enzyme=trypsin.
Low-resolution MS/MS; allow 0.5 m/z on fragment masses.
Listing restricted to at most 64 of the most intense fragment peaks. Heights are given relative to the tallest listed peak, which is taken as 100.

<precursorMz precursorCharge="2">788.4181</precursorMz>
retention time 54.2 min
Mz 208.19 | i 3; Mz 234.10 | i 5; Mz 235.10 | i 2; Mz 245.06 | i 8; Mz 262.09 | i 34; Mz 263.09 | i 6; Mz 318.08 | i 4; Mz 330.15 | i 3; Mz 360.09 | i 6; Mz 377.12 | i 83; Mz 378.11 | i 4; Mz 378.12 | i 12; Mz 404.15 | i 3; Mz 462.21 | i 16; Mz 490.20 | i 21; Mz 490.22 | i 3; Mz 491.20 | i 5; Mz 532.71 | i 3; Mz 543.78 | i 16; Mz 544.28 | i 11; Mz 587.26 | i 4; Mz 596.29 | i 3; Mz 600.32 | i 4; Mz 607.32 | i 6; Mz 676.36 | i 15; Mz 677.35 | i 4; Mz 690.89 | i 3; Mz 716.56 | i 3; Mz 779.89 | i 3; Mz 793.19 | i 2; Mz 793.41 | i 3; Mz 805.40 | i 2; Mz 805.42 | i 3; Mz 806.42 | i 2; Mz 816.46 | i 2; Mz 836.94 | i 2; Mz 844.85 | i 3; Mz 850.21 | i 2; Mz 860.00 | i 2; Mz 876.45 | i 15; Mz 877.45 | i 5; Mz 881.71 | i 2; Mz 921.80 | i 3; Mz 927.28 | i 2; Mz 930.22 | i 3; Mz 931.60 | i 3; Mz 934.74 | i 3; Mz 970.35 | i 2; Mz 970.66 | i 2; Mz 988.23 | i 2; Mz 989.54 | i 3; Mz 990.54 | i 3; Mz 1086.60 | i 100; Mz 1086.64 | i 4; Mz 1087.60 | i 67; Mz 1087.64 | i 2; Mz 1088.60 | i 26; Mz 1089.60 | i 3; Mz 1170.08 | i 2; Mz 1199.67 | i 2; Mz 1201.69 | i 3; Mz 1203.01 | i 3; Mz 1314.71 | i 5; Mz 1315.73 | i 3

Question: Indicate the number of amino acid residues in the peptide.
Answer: Residues: 13.

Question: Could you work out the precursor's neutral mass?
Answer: 1574.822 Da, which is the difference m/z − 1.00728 multiplied by 2.

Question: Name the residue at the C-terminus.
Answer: Residue: lysine (K).

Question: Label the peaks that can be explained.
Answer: {"1086.60": "y9", "377.12": "b3", "262.09": "b2", "490.20": "b4", "543.78": "y9++", "462.21": "a4 or y3-H2O", "676.36": "y5", "876.45": "y7", "245.06": "b2-NH3", "360.09": "b3-NH3", "877.45": "y7 isotope", "1314.71": "y11", "234.10": "a2", "378.11": "b3 isotope", "677.35": "y5 isotope", "600.32": "y10++", "587.26": "b5", "989.54": "y8", "1315.73": "y11 isotope", "805.42": "y6", "1199.67": "y10"}

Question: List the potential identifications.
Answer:
1) NFDIPIAEPVWFK	0.99

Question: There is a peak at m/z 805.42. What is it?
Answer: The m/z 805.42 peak is y6, meaning the last 6 residues (EPVWFK), charge 1+.

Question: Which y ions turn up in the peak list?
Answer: y5, y6, y7, y8, y9, y10 and y11.

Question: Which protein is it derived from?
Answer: Chloroplast light-harvesting complex II protein Lhcbm5 (A4QPI2), residues 298 to 310; number of other genes with the same peptide: 1.